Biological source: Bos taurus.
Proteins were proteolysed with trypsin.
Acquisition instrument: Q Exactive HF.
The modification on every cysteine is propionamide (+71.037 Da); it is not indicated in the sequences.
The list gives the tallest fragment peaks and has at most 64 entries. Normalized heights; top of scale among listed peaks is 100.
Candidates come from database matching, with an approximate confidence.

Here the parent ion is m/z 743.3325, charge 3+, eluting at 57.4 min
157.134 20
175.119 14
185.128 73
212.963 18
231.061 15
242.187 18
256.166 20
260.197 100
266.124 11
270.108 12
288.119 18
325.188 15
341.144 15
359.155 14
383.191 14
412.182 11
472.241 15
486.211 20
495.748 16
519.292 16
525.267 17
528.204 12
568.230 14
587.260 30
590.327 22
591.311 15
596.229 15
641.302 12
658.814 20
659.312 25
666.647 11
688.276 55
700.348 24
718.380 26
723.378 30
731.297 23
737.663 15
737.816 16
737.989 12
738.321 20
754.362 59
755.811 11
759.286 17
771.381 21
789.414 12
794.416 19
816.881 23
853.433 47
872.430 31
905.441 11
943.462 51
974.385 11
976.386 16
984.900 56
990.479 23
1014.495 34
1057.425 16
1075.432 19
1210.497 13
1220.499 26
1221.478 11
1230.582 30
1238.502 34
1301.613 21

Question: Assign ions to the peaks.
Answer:
- 260.197: y2 +LK
- 754.362: y6
- 853.433: y7 +V
- 990.479: y8 +H
- 495.748: y8^2+
- 816.881: y13^2+
- 666.647: y16^3+ +LDH
- 231.061: b2 +DD
- 596.229: b5 +LDH
- 759.286: b6 +Y
- 974.385: b8 +TN
- 1075.432: b9 +T
- 1238.502: b10 +Y
- 688.276: b11^2+ +H
- 737.816: b12^2+ +V
- 984.900: b16^2+
- 242.187: y2-H2O
- 1057.425: b9-H2O
- 1220.499: b10-H2O
- 1221.478: b10-NH3
- 976.386: b16-NH3^2+
- 731.297: a6
- 1210.497: a10
- 737.663: precursor-NH3^3+
- 738.321: b12^2+ 13C

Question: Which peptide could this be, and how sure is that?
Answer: DDLDHYTNTYHVYSEDLK, probability 99%